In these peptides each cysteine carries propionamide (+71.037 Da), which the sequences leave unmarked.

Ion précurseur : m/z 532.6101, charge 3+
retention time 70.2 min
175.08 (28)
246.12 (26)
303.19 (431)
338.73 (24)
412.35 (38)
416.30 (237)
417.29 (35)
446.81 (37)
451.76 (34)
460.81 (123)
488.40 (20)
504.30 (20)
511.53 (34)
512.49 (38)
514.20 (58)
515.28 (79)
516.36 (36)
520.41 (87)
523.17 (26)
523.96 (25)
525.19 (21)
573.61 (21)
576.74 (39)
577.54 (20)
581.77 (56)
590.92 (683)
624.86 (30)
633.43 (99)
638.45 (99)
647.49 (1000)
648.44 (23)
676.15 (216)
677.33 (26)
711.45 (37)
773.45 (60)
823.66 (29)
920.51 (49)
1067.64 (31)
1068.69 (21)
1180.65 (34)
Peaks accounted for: 647.49 = b11²⁺, 590.92 = b10²⁺, 303.19 = y3, 416.30 = y4, 676.15 = b12²⁺, 460.81 = b8²⁺, 638.45 = b11-H2O²⁺, 773.45 = b7, 920.51 = b8, 512.49 = y5-NH3, 412.35 = y7²⁺, 711.45 = b13²⁺, 417.29 = y4+i, 1180.65 = b10, 451.76 = b8-H2O²⁺, 1067.64 = b9, 823.66 = y7, 175.08 = y1, 246.12 = y2, 338.73 = y6²⁺, 1068.69 = b9+i
Peptide candidates:
#1 DGRDVTEFFLLGAR | 0.99
Monoisotopic mass: 1594.8104 Da
Cleavages seen: 7 of 13
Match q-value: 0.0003
Precursor neutral mass: 1594.808 Da

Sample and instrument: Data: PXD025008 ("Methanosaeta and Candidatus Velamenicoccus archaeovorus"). Sample conditions: run type: fraction series; organism: Methanosaeta and Candidatus Velamenicoccus archaeovorus (enrichment culture); material: cells; medium: methanogenic medium with limonene as carbon source; fraction: gel slice 10. The protease used was trypsin. Which instrument and fragmentation? LTQ Orbitrap Velos and CID. Expect fragment mass errors of up to 0.5 m/z.